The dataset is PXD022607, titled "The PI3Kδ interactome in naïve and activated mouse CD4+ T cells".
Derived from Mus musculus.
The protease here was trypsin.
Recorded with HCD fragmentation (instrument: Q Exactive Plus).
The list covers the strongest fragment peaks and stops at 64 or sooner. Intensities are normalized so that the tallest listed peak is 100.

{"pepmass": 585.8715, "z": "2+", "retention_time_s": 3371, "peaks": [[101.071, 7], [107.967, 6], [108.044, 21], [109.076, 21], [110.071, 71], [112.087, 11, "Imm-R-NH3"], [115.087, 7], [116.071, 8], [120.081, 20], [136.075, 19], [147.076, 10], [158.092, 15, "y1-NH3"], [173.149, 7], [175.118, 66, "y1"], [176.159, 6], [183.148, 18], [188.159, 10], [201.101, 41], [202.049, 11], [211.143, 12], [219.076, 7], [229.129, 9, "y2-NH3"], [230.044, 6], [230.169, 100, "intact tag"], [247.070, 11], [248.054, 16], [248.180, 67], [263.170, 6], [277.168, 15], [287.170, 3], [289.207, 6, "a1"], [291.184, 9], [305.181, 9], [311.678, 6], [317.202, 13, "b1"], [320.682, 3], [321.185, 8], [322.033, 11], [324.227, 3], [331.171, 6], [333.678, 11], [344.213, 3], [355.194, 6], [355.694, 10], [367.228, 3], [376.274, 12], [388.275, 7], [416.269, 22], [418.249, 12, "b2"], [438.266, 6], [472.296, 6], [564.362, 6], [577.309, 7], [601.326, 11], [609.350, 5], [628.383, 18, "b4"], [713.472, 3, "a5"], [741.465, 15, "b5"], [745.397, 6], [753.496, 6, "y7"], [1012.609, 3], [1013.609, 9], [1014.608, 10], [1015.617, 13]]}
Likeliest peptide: (tmt)-STPLIIAAR
Probability correct: 95%
Theoretical neutral mass: 1169.7335 Da
Mass error: -4.3 ppm
Share of listed intensity explained: 30%
Bonds covered: 5 of 8
Protein: Protein fem-1 homolog B (Fem1b, Q9Z2G0)
Protein positions: 47-55
Species: Mus musculus
Observed mass: 1169.728 Da